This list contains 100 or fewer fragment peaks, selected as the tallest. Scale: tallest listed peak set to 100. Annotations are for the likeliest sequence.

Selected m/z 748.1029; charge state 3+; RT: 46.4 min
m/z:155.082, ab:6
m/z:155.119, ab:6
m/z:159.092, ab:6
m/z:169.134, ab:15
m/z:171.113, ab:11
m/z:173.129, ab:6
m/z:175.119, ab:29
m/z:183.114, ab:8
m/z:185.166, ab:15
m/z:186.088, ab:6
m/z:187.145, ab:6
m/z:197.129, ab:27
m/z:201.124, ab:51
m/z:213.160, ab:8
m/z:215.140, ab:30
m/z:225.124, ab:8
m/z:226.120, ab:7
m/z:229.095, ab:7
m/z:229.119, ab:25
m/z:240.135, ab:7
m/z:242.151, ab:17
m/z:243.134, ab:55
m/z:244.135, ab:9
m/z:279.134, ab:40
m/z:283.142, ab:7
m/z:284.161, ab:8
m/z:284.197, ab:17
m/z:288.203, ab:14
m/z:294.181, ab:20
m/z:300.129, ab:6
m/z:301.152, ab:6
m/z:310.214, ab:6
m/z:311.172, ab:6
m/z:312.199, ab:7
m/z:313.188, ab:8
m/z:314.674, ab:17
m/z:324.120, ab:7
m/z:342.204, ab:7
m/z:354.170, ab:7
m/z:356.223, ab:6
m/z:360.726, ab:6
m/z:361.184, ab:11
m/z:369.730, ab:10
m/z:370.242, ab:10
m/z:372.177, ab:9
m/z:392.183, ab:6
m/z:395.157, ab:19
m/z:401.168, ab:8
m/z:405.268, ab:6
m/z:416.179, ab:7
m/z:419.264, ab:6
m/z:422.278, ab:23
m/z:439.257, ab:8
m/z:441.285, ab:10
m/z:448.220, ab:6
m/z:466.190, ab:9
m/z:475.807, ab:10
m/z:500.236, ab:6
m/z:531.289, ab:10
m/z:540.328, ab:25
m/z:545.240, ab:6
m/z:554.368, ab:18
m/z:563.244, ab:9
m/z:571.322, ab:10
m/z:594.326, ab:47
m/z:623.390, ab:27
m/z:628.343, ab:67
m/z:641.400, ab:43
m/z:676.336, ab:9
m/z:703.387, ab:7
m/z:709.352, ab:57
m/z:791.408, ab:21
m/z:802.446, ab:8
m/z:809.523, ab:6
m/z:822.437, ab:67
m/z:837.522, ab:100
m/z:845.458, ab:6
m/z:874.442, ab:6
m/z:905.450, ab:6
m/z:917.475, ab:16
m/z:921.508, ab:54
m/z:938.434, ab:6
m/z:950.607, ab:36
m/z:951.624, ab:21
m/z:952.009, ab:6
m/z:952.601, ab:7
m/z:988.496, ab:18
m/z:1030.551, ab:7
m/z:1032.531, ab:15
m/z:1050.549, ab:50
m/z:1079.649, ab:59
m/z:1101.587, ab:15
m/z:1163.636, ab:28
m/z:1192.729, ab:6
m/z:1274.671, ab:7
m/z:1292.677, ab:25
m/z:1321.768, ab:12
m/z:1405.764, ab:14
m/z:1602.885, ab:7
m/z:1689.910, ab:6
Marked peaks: {"294.181": "y2", "422.278": "y3", "594.326": "y5", "709.352": "y6", "822.437": "y7", "921.508": "y8", "1050.549": "y9", "1163.636": "y10", "1292.677": "y11", "1405.764": "y12", "703.387": "y12++", "370.242": "b4", "441.285": "b5", "554.368": "b6", "641.400": "b7", "369.730": "b8++", "837.522": "b9", "419.264": "b9++", "950.607": "b10", "475.807": "b10++", "1079.649": "b11", "540.328": "b11++", "1192.729": "b12", "1321.768": "b13", "1032.531": "y9-H2O", "1274.671": "y11-H2O", "183.114": "b2-NH3", "240.135": "b3-NH3", "623.390": "b7-H2O", "312.199": "b7-H2O++", "360.726": "b8-H2O++", "809.523": "a9", "169.134": "internal PV-CO", "171.113": "internal GL", "173.129": "internal LS-CO", "185.166": "internal VI-CO", "197.129": "internal PV", "201.124": "internal LS", "213.160": "internal VI", "215.140": "internal IE-CO", "225.124": "internal IE-H2O", "229.119": "internal EV", "242.151": "internal AGL", "243.134": "internal IE", "284.161": "internal SPV", "301.152": "internal GDK", "310.214": "internal PVI", "313.188": "internal AGLA", "342.204": "internal VIE", "354.170": "internal ELE-H2O", "372.177": "internal ELE", "401.168": "internal LDGD", "416.179": "internal DGDK", "439.257": "internal PVIE", "448.220": "internal GDKF"}
Best match: KAGLALSPVIELEVLDGDKFK
Assignment confidence: confident
PTMs: none
Elemental formula: C103H172N24O31
Share of listed intensity explained: 69%
Backbone bonds with an ion: 15 of 20
Source protein: Fatty acid-binding protein, muscle (P41509)
Position in protein: 33-53
Observed mass: 2241.287 Da
Stretches of unproven order: K1-L4, G17-D18, F20-K21

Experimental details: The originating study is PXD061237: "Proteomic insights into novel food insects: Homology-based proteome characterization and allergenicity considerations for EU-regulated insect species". Dried whole insects milled to powder; heterogeneous phase digestion with trypsin after TCEP reduction and IAA alkylation; nano-HPLC C18 (short 12 min or long 92 min gradient), Q Exactive DDA top 10. Conditions of this sample: material: dried whole insect powder. Protease used: trypsin. Recorded on Q Exactive HF.